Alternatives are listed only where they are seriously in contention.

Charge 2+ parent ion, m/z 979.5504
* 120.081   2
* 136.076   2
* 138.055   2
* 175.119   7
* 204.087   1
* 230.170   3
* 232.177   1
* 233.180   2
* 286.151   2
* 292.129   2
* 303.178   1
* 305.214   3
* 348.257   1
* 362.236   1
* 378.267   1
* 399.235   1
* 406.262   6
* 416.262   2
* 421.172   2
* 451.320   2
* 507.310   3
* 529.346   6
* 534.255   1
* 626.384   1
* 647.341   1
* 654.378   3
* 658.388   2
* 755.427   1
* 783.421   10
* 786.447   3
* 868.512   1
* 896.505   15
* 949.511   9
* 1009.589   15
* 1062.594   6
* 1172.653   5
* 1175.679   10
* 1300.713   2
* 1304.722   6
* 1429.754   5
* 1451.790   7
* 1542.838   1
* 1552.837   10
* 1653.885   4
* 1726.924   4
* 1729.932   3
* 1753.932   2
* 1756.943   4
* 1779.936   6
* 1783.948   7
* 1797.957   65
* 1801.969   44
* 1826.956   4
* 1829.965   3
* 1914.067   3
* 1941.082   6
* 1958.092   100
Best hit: [+304.2071]-TTFELIYQELLQR
Estimated confidence: 99%
Alternatives: none found
Calculated mass: 1957.0845 Da
Error: +0.9 ppm
Matched intensity: 60%
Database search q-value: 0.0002
Protein: Inter alpha-trypsin inhibitor, heavy chain 4 (Itih4, F7EYF5)
Residues: 140-152
Organism: Rattus norvegicus
Precursor neutral mass: 1957.086 Da
Stretches of unproven order: none
Ions assigned:
* 120.081   2 "Imm-F"
* 136.076   2 "Imm-Y"
* 138.055   2 "?"
* 175.119   7 "y1"
* 204.087   1 "?"
* 230.170   3 "?"
* 232.177   1 "?"
* 233.180   2 "?"
* 286.151   2 "y2-NH3"
* 292.129   2 "?"
* 303.178   1 "y2"
* 305.214   3 "intact tag"
* 348.257   1 "?"
* 362.236   1 "?"
* 378.267   1 "a1"
* 399.235   1 "y3-NH3"
* 406.262   6 "b1"
* 416.262   2 "y3"
* 421.172   2 "int(YQE)"
* 451.320   2 "?"
* 507.310   3 "b2"
* 529.346   6 "y4"
* 534.255   1 "int(IYQE)"
* 626.384   1 "a3"
* 647.341   1 "?"
* 654.378   3 "b3"
* 658.388   2 "y5"
* 755.427   1 "a4"
* 783.421   10 "b4"
* 786.447   3 "y6"
* 868.512   1 "a5"
* 896.505   15 "b5"
* 949.511   9 "y7"
* 1009.589   15 "b6"
* 1062.594   6 "y8"
* 1172.653   5 "b7"
* 1175.679   10 "y9"
* 1300.713   2 "b8"
* 1304.722   6 "y10"
* 1429.754   5 "b9"
* 1451.790   7 "y11"
* 1542.838   1 "b10"
* 1552.837   10 "y12"
* 1653.885   4 "?"
* 1726.924   4 "?"
* 1729.932   3 "?"
* 1753.932   2 "?"
* 1756.943   4 "?"
* 1779.936   6 "?"
* 1783.948   7 "?"
* 1797.957   65 "?"
* 1801.969   44 "?"
* 1826.956   4 "?"
* 1829.965   3 "?"
* 1914.067   3 "?"
* 1941.082   6 "?"
* 1958.092   100 "parent"

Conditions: The sample analysed here came from Rattus norvegicus. Recorded for this sample: material: hippocampus; time: aged (70 weeks old at start); tmt mix: ethanol gavage and water gavage rats; fraction: 11. The proteins underwent trypsin digestion. The mass spectrometer used for acquisition was Q Exactive HF.